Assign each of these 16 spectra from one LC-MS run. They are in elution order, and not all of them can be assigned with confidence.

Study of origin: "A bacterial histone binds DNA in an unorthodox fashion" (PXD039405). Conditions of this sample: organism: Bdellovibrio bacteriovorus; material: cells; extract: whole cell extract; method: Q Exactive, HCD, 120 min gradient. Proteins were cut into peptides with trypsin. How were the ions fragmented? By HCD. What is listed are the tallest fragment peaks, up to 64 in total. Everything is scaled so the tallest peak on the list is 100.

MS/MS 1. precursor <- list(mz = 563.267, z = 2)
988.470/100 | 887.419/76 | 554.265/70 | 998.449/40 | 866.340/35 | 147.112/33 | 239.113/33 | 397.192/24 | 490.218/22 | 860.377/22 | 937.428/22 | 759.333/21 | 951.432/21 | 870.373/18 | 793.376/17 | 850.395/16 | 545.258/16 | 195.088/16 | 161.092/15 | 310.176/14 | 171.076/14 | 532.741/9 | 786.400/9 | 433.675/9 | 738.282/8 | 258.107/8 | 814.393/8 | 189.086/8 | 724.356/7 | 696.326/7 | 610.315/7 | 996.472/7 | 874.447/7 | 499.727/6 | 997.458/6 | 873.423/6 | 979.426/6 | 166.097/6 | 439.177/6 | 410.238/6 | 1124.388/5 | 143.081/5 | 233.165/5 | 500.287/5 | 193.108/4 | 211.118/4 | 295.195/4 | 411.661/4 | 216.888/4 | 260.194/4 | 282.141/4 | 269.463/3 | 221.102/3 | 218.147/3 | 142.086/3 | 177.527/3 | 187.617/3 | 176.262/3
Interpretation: HTYNAEQLK, carrying a sodium ion in place of a proton (+21.982 Da) at an undetermined site
Match confidence: probable, 90%
Other candidates: none in contention
Fragment ions: 147.112 -> y1, 211.118 -> a2, 221.102 -> b2-H2O, 239.113 -> b2, 260.194 -> y2, 433.675 -> b7(2+), 490.218 -> b8(2+), 554.265 -> parent-H2O(2+), 610.315 -> y5, 724.356 -> y6, 738.282 -> b6, 866.340 -> b7, 887.419 -> y7, 951.432 -> a8, 979.426 -> b8, 988.470 -> y8

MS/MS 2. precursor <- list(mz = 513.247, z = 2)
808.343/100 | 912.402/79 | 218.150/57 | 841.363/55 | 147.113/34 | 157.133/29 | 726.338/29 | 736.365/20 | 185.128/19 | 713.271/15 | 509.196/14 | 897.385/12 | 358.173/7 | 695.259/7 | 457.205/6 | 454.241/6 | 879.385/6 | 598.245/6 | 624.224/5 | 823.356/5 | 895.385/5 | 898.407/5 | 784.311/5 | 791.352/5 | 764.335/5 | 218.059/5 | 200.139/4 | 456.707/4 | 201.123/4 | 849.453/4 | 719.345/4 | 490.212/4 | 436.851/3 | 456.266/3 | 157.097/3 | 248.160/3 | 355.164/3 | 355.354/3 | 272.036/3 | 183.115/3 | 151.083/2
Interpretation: IADGNVTDAK with a sodium ion in place of a proton (+21.982 Da); the site is not settled
Match confidence: probable, 90%
Other candidates: none in contention
Fragment ions: 147.113 -> y1, 157.133 -> a2, 185.128 -> b2, 200.139 -> y2-H2O, 201.123 -> y2-NH3, 218.150 -> y2, 456.707 -> y9(2+), 726.338 -> y7, 808.343 -> b8, 823.356 -> y8-H2O, 841.363 -> y8, 879.385 -> b9, 912.402 -> y9

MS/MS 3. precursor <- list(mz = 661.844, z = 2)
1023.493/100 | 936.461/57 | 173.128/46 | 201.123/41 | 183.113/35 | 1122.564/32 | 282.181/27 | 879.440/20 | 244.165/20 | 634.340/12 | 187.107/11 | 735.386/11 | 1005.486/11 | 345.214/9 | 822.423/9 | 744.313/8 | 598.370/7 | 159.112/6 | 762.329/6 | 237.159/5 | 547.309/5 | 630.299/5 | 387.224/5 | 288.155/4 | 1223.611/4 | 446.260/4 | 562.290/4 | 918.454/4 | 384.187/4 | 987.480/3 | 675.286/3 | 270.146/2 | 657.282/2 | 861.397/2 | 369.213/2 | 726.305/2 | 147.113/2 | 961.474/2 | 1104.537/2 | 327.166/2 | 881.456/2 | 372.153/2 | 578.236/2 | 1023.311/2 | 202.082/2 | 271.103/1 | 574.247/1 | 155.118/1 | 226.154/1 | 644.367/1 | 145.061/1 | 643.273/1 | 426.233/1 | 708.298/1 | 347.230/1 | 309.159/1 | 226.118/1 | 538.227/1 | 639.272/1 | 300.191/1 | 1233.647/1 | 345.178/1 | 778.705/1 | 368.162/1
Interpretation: VTVSGGSTSTTTPK
Match confidence: secure, 99%
Other candidates: none in contention
Modified residues: none
Bonds covered: 13 of 13
Protein: Uncharacterized protein (Bd0150, Q6MRD7)
Species: Bdellovibrio bacteriovorus
Order taken from the database: none
Fragment ions: 145.061 -> internal-SG, 147.113 -> y1, 159.112 -> internal-VS-CO, 173.128 -> a2, 183.113 -> b2-H2O, 187.107 -> internal-VS, 201.123 -> b2, 202.082 -> internal-SGG, 226.154 -> y2-H2O, 244.165 -> y2, 270.146 -> internal-TVS-H2O, 282.181 -> b3-H2O, 288.155 -> internal-TVS, 300.191 -> b3, 345.178 -> internal-TVSG, 345.214 -> y3, 369.213 -> b4-H2O, 387.224 -> b4, 426.233 -> b5-H2O, 446.260 -> y4, 547.309 -> y5, 634.340 -> y6, 735.386 -> y7, 822.423 -> y8, 879.440 -> y9, 918.454 -> y10-H2O, 936.461 -> y10, 1005.486 -> y11-H2O, 1023.493 -> y11, 1122.564 -> y12, 1223.611 -> y13

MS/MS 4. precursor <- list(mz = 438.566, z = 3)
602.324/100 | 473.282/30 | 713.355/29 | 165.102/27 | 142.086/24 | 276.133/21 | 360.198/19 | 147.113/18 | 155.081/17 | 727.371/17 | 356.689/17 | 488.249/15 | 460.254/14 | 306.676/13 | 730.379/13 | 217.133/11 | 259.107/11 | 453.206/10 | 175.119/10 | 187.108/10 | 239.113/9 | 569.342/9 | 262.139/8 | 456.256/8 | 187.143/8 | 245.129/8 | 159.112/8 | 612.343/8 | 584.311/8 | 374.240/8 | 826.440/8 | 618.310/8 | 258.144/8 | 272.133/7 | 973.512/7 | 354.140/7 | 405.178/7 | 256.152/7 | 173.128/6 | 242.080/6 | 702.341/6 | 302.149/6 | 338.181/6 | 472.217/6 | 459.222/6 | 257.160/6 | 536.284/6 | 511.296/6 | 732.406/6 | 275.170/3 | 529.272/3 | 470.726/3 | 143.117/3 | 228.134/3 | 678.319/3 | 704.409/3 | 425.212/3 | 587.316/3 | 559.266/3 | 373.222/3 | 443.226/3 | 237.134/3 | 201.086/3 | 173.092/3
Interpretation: K(+58.01)GPFVDTHVQK
Match confidence: favoured, 75%
Other candidates: none in contention
Fragment ions: 147.113 -> y1, 159.112 -> a1, 256.152 -> y4(2+), 257.160 -> y2-H2O, 258.144 -> y2-NH3, 275.170 -> y2, 302.149 -> internal-GPF, 306.676 -> y5(2+), 338.181 -> internal-THV, 354.140 -> internal-DTH, 374.240 -> y3, 453.206 -> internal-VDTH, 459.222 -> internal-PFVD, 460.254 -> a4, 470.726 -> b8(2+), 488.249 -> b4, 511.296 -> y4, 587.316 -> b5, 612.343 -> y5, 702.341 -> b6, 727.371 -> y6, 826.440 -> y7, 973.512 -> y8

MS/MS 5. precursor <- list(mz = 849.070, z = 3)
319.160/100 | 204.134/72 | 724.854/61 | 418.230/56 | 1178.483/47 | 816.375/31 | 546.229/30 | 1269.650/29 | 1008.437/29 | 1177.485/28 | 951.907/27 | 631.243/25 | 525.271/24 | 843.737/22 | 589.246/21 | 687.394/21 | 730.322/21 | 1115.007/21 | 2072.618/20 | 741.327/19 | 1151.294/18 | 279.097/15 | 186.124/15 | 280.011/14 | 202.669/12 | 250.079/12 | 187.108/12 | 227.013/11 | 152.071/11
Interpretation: YDSAHGVFNADVSTEGHNLIVN(+0.98)GK
Match confidence: probable, 90%
Other candidates: none in contention
Modified residues: deamidation on N22
Bonds covered: 8 of 23
Protein: Glyceraldehyde-3-phosphate dehydrogenase (B9G79_13380, A0A1Z3NAJ6)
Species: Bdellovibrio bacteriovorus
Order taken from the database: Y1-D2, S3-G6, F8-D11, S13-I20, G23-K24
Fragment ions: 186.124 -> y2-H2O, 187.108 -> y2-NH3, 204.134 -> y2, 279.097 -> b2, 319.160 -> y3, 418.230 -> y4, 589.246 -> b11(2+), 631.243 -> b6, 730.322 -> b7, 1177.485 -> b11, 1269.650 -> y12

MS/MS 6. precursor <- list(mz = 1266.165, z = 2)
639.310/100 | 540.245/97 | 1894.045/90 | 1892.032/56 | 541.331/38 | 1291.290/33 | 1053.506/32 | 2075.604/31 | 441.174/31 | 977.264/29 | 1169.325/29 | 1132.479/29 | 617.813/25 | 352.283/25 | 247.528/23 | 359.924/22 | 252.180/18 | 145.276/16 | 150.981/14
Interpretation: TDSHVVPAAVSTELPQQQTPSLPK selected as M+1
Match confidence: uncertain, 60%
Other candidates: none in contention
Fragment ions: 441.174 -> b4, 540.245 -> b5, 541.331 -> y5, 639.310 -> b6, 1892.032 -> y18

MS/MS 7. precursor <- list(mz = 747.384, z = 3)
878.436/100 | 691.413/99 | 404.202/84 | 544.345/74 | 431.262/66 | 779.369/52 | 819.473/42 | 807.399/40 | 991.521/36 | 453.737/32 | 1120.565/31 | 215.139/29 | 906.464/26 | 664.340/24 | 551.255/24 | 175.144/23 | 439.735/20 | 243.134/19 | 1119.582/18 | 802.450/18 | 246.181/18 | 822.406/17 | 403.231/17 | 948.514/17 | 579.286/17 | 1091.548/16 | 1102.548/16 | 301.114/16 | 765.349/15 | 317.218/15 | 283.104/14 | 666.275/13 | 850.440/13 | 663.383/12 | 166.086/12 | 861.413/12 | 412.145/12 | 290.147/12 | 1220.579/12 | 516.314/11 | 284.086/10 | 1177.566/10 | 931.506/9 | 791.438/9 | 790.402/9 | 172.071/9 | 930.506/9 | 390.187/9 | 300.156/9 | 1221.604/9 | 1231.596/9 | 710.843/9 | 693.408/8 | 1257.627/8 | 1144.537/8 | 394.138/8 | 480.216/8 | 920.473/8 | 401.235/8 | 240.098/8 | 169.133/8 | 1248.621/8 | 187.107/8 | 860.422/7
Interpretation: LSSLQNMAGRFNLKEM(+15.99)NAAK selected as M+1
Match confidence: outside chance, 35%
Other candidates: EITGPVSAEVISLQHEEM(+15.99)VR [outside chance, 5%]
Fragment ions (top candidate): 401.235 -> b4, 403.231 -> y4, 404.202 -> y7(2+), 790.402 -> y14-NH3(2+), 807.399 -> y7, 920.473 -> y8

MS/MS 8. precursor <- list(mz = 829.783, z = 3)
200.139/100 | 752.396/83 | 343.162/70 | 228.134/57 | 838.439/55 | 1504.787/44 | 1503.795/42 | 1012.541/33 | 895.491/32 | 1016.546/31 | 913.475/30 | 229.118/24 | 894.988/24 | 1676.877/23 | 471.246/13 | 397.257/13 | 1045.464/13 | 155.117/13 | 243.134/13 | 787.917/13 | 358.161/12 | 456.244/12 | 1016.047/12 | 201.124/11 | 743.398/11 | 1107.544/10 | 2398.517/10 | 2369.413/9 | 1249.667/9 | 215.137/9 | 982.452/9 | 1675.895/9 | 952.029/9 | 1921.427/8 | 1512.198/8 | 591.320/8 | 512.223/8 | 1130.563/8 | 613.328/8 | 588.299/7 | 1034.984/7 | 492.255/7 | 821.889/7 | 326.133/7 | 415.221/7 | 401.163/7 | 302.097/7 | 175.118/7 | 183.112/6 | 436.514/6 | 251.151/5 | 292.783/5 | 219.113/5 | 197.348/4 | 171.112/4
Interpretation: NIDIELITAPGTHVVAQTTDHIK selected as M+1
Match confidence: secure, 99%
Other candidates: none in contention
Modified residues: none
Bonds covered: 11 of 22
Protein: YbbR-like domain-containing protein (B9G79_09430, A0A1Z3N8J0)
Species: Bdellovibrio bacteriovorus
Order taken from the database: N1-I2, E5-L6, P10-V14, A16-T18, T19-D20, H21-K23
Fragment ions: 171.112 -> internal-VA, 200.139 -> a2, 201.124 -> internal-ID-CO, 215.137 -> internal-IT, 228.134 -> b2, 229.118 -> internal-ID, 243.134 -> internal-IE, 251.151 -> internal-HI, 326.133 -> b3-NH3, 343.162 -> b3, 358.161 -> internal-DIE, 397.257 -> y3, 456.244 -> b4, 471.246 -> internal-IDIE, 492.255 -> internal-PGTHV, 591.320 -> internal-PGTHVV, 613.328 -> y5, 743.398 -> y14-H2O(2+), 752.396 -> y14(2+), 787.917 -> y15(2+), 838.439 -> y16(2+), 894.988 -> y17(2+), 895.491 -> b8-NH3, 913.475 -> y8, 1012.541 -> y9, 1016.047 -> y19(2+), 1016.546 -> y19(2+) 13C, 1503.795 -> y14, 1504.787 -> y14 13C, 1675.895 -> y16

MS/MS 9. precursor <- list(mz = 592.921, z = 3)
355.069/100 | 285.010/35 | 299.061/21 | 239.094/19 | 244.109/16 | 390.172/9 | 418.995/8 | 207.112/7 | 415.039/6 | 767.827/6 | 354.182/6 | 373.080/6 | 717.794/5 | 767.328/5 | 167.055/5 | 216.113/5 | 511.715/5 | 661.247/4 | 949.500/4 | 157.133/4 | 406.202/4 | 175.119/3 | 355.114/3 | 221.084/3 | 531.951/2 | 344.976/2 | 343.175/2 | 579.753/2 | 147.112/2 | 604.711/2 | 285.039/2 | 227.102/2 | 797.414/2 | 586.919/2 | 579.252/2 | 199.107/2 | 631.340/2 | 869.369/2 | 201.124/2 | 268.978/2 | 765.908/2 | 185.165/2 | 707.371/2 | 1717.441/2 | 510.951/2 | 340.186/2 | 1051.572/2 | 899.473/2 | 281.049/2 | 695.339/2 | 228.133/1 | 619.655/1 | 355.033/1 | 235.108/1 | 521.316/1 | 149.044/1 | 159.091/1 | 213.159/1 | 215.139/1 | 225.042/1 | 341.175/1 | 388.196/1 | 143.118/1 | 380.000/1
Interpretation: GWVIIGDENYGEGSSR plus a calcium ion in place of two protons (+37.947 Da), site not determined
Match confidence: uncertain, 40%
Other candidates: none in contention
Fragment ions: 159.091 -> immonium W, 175.119 -> y1, 216.113 -> a2, 244.109 -> b2, 343.175 -> b3, 388.196 -> y4-H2O, 406.202 -> y4, 586.919 -> parent-H2O(3+), 604.711 -> y11(2+), 661.247 -> y12(2+), 717.794 -> y13(2+), 767.328 -> y14(2+), 767.827 -> y14(2+) 13C, 869.369 -> y8

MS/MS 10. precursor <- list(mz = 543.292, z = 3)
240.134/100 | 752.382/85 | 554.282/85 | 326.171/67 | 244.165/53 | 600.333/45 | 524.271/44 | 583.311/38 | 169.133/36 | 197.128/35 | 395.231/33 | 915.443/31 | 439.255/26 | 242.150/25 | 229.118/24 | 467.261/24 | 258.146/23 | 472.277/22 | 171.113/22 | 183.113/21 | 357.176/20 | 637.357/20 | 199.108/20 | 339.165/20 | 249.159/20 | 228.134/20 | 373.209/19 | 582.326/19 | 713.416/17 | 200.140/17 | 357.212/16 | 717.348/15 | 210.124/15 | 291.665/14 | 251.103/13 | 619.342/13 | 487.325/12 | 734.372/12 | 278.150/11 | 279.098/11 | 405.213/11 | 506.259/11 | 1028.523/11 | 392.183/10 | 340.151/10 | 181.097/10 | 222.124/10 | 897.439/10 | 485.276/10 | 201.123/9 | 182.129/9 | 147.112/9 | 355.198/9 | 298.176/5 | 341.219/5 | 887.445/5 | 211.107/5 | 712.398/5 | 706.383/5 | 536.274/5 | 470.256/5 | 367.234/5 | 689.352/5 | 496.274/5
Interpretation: PTPVELDYIQVEKP
Match confidence: secure, 99%
Other candidates: none in contention
Modified residues: none
Bonds covered: 10 of 13
Protein: Transcription termination/antitermination protein NusG (nusG, Q6MJ02)
Species: Bdellovibrio bacteriovorus
Order taken from the database: P1-T2, P3-V4, K13-P14
Fragment ions: 169.133 -> internal-PV-CO, 171.113 -> a2, 181.097 -> b2-H2O, 197.128 -> internal-PV, 199.108 -> b2, 200.140 -> internal-QV-CO, 201.123 -> internal-VE-CO, 211.107 -> internal-VE-H2O, 228.134 -> internal-QV, 229.118 -> internal-VE, 240.134 -> internal-EK-H2O, 242.150 -> internal-IQ, 244.165 -> y2, 251.103 -> internal-DY-CO, 258.146 -> internal-EK, 278.150 -> b3-H2O, 279.098 -> internal-DY, 291.665 -> y5-H2O(2+), 298.176 -> internal-TPV, 326.171 -> internal-PVE, 339.165 -> internal-QVE-H2O, 341.219 -> internal-IQV, 355.198 -> y3-H2O, 357.176 -> internal-QVE, 357.212 -> y6(2+), 367.234 -> a4, 373.209 -> y3, 392.183 -> internal-LDY, 395.231 -> b4, 405.213 -> internal-YIQ, 439.255 -> internal-PVEL, 472.277 -> y4, 496.274 -> a5, 506.259 -> b5-H2O, 524.271 -> b5, 554.282 -> internal-PVELD, 582.326 -> y5-H2O, 583.311 -> y5-NH3, 600.333 -> y5, 619.342 -> b6-H2O, 637.357 -> b6, 706.383 -> y12-H2O(2+), 713.416 -> y6, 717.348 -> internal-PVELDY, 734.372 -> b7-H2O, 752.382 -> b7, 887.445 -> a8, 897.439 -> b8-H2O, 915.443 -> b8, 1028.523 -> b9

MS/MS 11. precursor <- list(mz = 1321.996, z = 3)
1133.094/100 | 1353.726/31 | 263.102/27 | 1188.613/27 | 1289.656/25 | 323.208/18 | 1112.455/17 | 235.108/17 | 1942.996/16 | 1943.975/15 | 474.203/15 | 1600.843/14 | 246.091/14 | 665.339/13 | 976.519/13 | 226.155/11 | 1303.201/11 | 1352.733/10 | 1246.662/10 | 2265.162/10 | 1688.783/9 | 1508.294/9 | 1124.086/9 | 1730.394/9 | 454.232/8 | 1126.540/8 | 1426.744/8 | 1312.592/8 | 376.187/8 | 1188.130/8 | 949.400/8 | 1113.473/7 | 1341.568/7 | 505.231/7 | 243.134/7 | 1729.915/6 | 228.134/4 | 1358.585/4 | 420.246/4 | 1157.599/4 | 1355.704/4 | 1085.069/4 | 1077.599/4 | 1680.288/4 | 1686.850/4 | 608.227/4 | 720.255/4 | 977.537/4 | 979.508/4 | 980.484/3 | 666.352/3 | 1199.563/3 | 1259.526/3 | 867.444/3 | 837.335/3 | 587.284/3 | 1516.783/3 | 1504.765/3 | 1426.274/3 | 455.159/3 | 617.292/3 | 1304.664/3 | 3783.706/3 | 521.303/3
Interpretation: DFLESDQNYFVIVQPPKPGGMPTLPDVTENTLTATK selected as M+1
Match confidence: probable, 90%
Other candidates: none in contention
Modified residues: none
Bonds covered: 13 of 35
Protein: PilZ domain-containing protein (Bd0378, Q6MQT2)
Species: Bdellovibrio bacteriovorus
Order taken from the database: D1-F2, S5-N8, V13-Q14, P15-K17, P18-M21, P22-L24, P25-L32, T33-K36
Fragment ions: 226.155 -> internal-PK, 228.134 -> internal-VQ, 235.108 -> a2, 243.134 -> internal-LE, 246.091 -> internal-GGM, 263.102 -> b2, 323.208 -> internal-PPK, 376.187 -> b3, 420.246 -> y4, 505.231 -> b4, 949.400 -> b8, 1112.455 -> b9, 1124.086 -> y22-H2O(2+), 1133.094 -> y22(2+), 1188.130 -> y23-H2O(2+), 1188.613 -> y23-NH3(2+), 1246.662 -> y24(2+), 1259.526 -> b10, 1289.656 -> y12, 1303.201 -> y25(2+), 1341.568 -> b11-NH3, 1352.733 -> y26(2+), 1358.585 -> b11, 1426.274 -> y27(2+), 1600.843 -> y15, 1942.996 -> y19, 2265.162 -> y22

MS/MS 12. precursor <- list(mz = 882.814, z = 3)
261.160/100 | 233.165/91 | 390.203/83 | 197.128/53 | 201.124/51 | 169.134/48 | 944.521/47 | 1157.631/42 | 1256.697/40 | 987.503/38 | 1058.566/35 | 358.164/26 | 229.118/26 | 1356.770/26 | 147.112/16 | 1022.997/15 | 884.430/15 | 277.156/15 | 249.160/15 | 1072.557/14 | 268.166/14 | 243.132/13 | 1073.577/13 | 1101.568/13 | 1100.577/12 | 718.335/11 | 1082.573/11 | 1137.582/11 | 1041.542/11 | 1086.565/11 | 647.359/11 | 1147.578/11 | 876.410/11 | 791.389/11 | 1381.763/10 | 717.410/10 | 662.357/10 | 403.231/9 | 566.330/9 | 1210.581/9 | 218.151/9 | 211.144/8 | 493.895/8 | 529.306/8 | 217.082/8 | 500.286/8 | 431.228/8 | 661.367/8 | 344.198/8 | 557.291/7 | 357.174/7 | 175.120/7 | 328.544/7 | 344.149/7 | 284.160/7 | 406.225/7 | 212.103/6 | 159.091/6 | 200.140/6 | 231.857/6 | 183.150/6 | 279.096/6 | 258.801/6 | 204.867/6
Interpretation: FLELPVAYDATAVVVNPK(+58.01)NTWLK
Match confidence: uncertain, 40%
Other candidates: none in contention
Fragment ions: 147.112 -> y1, 159.091 -> immonium W, 169.134 -> internal-PV-CO, 183.150 -> internal-LP-CO, 197.128 -> internal-PV, 211.144 -> internal-LP, 212.103 -> internal-NP, 233.165 -> a2, 243.132 -> internal-LE, 261.160 -> b2, 268.166 -> internal-PVA, 279.096 -> internal-YD, 284.160 -> internal-PK(+58.01), 390.203 -> b3, 431.228 -> internal-PVAY, 661.367 -> y5, 944.521 -> y7, 1041.542 -> y8-NH3, 1058.566 -> y8, 1101.568 -> b10-H2O, 1157.631 -> y9, 1256.697 -> y10

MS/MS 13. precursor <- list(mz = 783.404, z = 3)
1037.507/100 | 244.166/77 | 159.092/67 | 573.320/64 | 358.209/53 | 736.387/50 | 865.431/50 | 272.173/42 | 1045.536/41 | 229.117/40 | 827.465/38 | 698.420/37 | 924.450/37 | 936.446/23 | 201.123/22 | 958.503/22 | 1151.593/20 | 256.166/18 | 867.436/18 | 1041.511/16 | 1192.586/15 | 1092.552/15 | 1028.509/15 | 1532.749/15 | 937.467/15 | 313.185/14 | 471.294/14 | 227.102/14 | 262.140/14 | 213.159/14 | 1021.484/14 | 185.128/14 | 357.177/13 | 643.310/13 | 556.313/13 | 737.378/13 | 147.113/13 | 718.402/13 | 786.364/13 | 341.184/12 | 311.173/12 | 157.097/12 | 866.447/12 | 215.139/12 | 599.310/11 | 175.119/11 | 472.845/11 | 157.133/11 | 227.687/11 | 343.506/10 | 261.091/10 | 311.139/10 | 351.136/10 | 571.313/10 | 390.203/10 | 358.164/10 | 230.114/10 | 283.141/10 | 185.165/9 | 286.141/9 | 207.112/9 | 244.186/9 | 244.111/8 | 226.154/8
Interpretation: GVVTQAQLDELFSMENLLNPK selected as M+2
Match confidence: probable, 85%
Other candidates: none in contention
Modified residues: none
Bonds covered: 12 of 20
Protein: Aspartate ammonia-lyase (B9G79_04945, A0A1Z3N6C4)
Species: Bdellovibrio bacteriovorus
Order taken from the database: G1-V2, T4-A6, Q7-E10, L11-F12, N16-L17
Fragment ions: 147.113 -> y1, 157.097 -> b2, 226.154 -> y2-H2O, 244.166 -> y2, 256.166 -> b3, 313.185 -> internal-AQL, 341.184 -> y3-NH3, 357.177 -> internal-QLD, 358.164 -> internal-LDE, 358.209 -> y3, 390.203 -> internal-ELF, 471.294 -> y4, 556.313 -> b6, 698.420 -> y6, 827.465 -> y7, 958.503 -> y8, 1028.509 -> y9-NH3, 1037.507 -> y18-NH3(2+), 1041.511 -> b10, 1045.536 -> y9

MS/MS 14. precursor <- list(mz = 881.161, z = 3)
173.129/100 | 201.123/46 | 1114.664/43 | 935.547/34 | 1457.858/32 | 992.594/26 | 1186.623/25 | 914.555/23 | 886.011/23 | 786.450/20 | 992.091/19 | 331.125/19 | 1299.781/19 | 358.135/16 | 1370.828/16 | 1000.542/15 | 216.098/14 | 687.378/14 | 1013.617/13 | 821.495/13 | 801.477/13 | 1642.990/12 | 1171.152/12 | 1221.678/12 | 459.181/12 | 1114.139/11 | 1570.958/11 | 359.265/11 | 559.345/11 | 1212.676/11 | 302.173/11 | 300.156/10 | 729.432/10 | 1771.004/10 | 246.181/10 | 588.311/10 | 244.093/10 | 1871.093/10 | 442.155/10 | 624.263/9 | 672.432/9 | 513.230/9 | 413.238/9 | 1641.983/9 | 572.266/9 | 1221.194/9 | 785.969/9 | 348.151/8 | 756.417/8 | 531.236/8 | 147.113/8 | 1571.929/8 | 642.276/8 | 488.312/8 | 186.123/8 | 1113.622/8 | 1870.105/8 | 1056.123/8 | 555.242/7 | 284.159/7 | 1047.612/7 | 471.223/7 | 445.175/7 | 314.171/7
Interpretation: SLTNDQIVEALSAK(+57.02)TVLEIAELVK
Match confidence: probable, 90%
Other candidates: none in contention
Modified residues: carbamidomethylation on K14
Bonds covered: 22 of 23
Protein: Large ribosomal subunit protein bL12 (rplL, Q6MJ06)
Species: Bdellovibrio bacteriovorus
Order taken from the database: S1-L2
Fragment ions: 147.113 -> y1, 173.129 -> a2, 201.123 -> b2, 216.098 -> internal-TN, 244.093 -> internal-DQ, 246.181 -> y2, 284.159 -> b3-H2O, 300.156 -> internal-VEA, 302.173 -> b3, 314.171 -> internal-EAL, 331.125 -> internal-TND, 358.135 -> internal-NDQ, 359.265 -> y3, 413.238 -> internal-IVEA, 459.181 -> internal-TNDQ, 471.223 -> internal-NDQI, 488.312 -> y4, 513.230 -> b5-H2O, 531.236 -> b5, 559.345 -> y5, 642.276 -> b6-NH3, 672.432 -> y6, 729.432 -> y13(2+), 785.969 -> y14(2+), 801.477 -> y7, 821.495 -> y15(2+), 886.011 -> y16(2+), 914.555 -> y8, 935.547 -> y17(2+), 992.091 -> y18(2+), 992.594 -> y18(2+) 13C, 1013.617 -> y9, 1047.612 -> y19-NH3(2+), 1056.123 -> y19(2+), 1113.622 -> y20(2+), 1114.664 -> y10, 1212.676 -> y22-NH3(2+), 1221.194 -> y22(2+), 1299.781 -> y11, 1370.828 -> y12, 1457.858 -> y13, 1570.958 -> y14, 1641.983 -> y15, 1642.990 -> y15 13C, 1771.004 -> y16, 1870.105 -> y17, 1871.093 -> y17 13C

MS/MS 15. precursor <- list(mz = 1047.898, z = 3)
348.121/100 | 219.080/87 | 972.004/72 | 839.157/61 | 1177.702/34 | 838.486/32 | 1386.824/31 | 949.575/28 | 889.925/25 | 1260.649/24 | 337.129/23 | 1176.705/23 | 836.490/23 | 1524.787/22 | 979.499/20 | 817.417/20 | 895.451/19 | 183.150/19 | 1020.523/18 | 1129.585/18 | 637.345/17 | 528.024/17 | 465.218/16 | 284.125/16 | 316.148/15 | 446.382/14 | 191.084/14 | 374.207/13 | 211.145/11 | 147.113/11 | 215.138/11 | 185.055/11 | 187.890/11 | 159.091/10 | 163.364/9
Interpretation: M(+15.99)AELGTIGSSIAHELNNPLGGILSFTQLIK selected as M+1
Match confidence: uncertain, 60%
Other candidates: none in contention
Fragment ions: 147.113 -> y1, 191.084 -> a2, 219.080 -> b2, 284.125 -> b3-CH4SO, 348.121 -> b3, 836.490 -> y7, 949.575 -> y8, 1176.705 -> y11, 1177.702 -> y11 13C, 1386.824 -> y13

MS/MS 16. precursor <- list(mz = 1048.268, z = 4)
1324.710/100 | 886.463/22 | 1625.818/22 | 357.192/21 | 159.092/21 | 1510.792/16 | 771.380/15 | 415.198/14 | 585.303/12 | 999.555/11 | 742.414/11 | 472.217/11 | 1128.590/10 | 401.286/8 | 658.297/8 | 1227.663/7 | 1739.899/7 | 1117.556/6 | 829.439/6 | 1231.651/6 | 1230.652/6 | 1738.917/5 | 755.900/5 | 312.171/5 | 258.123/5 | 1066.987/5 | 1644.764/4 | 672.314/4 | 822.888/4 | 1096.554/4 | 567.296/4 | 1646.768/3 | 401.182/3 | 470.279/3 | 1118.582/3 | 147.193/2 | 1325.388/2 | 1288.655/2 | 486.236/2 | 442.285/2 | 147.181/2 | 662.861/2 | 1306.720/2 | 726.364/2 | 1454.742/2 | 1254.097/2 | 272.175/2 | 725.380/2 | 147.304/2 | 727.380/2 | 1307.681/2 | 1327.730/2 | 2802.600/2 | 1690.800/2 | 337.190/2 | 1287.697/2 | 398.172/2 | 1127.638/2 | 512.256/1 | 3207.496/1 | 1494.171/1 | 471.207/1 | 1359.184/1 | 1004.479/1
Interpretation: SLFAYLDHGILGPSIVSWVGAC(+57.02)SIPFDHMVDGEDLLEK selected as M+2
Match confidence: uncertain, 60%
Other candidates: none in contention
Fragment ions: 159.092 -> immonium W, 727.380 -> b14-H2O(2+), 822.888 -> y14(2+), 1004.479 -> b9, 1066.987 -> y19(2+), 1117.556 -> b10, 1230.652 -> b11, 1231.651 -> b11 13C, 1287.697 -> b12, 1644.764 -> y14